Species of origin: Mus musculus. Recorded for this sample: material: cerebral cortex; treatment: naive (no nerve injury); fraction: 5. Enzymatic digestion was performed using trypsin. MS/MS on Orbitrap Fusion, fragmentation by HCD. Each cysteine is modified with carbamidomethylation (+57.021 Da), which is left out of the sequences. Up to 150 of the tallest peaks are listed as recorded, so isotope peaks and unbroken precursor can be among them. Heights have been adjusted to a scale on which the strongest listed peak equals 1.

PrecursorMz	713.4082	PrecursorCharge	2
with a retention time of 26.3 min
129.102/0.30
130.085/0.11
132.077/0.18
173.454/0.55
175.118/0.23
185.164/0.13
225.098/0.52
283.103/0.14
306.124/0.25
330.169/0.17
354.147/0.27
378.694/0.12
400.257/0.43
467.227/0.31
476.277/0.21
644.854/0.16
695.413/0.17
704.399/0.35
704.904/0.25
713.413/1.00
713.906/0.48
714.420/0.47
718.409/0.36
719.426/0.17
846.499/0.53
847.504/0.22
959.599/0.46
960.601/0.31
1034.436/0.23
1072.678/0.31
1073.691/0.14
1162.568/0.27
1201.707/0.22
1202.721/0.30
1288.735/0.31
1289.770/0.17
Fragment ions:
  175.118 y1 +R
  476.277 y4 +TSI
  718.409 y6 +LE
  846.499 y7 +K
  959.599 y8 +I
  1072.678 y9 +I
  1201.707 y10 +E
  1288.735 y11 +S
  225.098 b2 +HS
  354.147 b3 +E
  467.227 b4 +I
  704.399 parent-H2O^2+
  704.904 parent-H2O^2+ iso1
  847.504 y7 iso1
  960.601 y8 iso1
  1073.691 y9 iso1
Potential peptides: {"HSEIIKLETSIR": "near certain"}
Mods: none
Formula: C62H108N18O20
Monoisotopic mass: 1424.7987 Da
Explained intensity: 46%
Taxon: Mus musculus